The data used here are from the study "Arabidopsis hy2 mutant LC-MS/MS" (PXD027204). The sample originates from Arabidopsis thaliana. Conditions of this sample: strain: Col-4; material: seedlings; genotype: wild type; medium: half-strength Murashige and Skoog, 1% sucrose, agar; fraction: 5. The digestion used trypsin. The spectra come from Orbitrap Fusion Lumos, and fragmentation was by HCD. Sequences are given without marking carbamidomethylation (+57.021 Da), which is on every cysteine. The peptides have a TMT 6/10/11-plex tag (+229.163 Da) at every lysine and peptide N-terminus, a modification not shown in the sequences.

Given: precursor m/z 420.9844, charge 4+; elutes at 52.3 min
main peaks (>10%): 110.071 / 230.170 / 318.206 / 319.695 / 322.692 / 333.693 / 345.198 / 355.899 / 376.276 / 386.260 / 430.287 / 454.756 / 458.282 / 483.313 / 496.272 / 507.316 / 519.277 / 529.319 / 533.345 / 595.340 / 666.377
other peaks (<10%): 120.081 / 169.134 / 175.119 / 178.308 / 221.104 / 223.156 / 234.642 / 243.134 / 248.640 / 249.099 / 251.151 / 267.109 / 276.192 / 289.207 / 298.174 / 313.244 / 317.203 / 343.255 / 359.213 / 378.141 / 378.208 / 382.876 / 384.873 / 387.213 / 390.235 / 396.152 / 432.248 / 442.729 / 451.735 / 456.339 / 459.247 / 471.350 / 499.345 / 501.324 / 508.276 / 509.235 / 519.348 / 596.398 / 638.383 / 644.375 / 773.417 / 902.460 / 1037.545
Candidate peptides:
#1 DLAHIEEHMK, probability 99%
Theoretical neutral mass: 1679.9071 Da
Matched intensity: 71%
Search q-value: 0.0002
Peak identities: imm H at 110.07; b3 at 529.32; y1 at 376.28; y2 at 507.32; intact tag at 230.17; b4(2+) at 333.69; b2 at 458.28; b1 at 345.20; b4 at 666.38; b6(2+) at 454.76; y3(2+) at 322.69; b7(2+) at 519.28; a2 at 430.29; a3 at 501.32; y6(2+) at 508.28; y3 at 644.38; a1 at 317.20; y5-H2O(2+) at 442.73; int HIEE at 509.24; y5 at 902.46; int EEH-H2O at 378.14; b5(2+) at 390.24; b7 at 1037.55; int HI-CO at 223.16; a4 at 638.38; int IE at 243.13; y7(3+) at 384.87; int EH at 267.11; y4(2+) at 387.21; y4 at 773.42; int HI at 251.15; y4-H2O(2+) at 378.21; y5(2+) at 451.74; int EH-H2O at 249.10; int EEH at 396.15